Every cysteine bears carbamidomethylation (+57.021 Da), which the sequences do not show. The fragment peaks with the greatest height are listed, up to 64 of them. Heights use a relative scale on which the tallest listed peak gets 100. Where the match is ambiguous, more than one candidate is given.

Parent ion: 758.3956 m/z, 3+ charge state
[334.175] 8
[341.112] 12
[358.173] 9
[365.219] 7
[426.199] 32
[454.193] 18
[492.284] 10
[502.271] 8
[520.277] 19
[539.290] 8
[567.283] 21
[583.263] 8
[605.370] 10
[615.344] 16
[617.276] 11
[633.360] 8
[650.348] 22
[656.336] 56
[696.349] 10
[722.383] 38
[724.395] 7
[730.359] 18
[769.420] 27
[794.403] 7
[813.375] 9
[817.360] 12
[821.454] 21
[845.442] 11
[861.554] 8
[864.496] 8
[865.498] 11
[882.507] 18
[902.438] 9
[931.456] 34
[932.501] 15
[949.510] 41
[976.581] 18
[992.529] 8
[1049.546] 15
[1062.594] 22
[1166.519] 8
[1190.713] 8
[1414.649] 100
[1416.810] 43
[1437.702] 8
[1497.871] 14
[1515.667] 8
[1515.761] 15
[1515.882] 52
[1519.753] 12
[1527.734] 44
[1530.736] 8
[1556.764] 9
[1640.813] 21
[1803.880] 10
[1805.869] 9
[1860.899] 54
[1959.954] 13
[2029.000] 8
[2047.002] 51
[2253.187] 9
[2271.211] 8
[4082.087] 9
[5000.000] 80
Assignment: ILSVGYILPYLSHYCEAFK
Certainty: secure
Elemental formula: C109H161N23O28S | Bond coverage: 9 of 18 | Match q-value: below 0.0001 | Residues the ladder does not order: P9-H13, Y14-E16, A17-K19
Matched peaks: 365.22 -> y3 | 817.36 -> y6 | 1414.65 -> y11 | 1527.73 -> y12 | 1640.81 -> y13 | 1803.88 -> y14 | 902.44 -> y14^2 | 1860.90 -> y15 | 1959.95 -> y16 | 2047.00 -> y17 | 633.36 -> b6 | 2029.00 -> y17-H2O | 615.34 -> b6-H2O | 605.37 -> a6 | 334.18 -> int. GYI

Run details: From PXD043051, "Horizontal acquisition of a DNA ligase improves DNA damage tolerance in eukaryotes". Source organism: Adineta vaga. Sample conditions: material: whole animal soluble protein extract. The proteins underwent trypsin digestion. What were the spectra measured on? timsTOF Pro.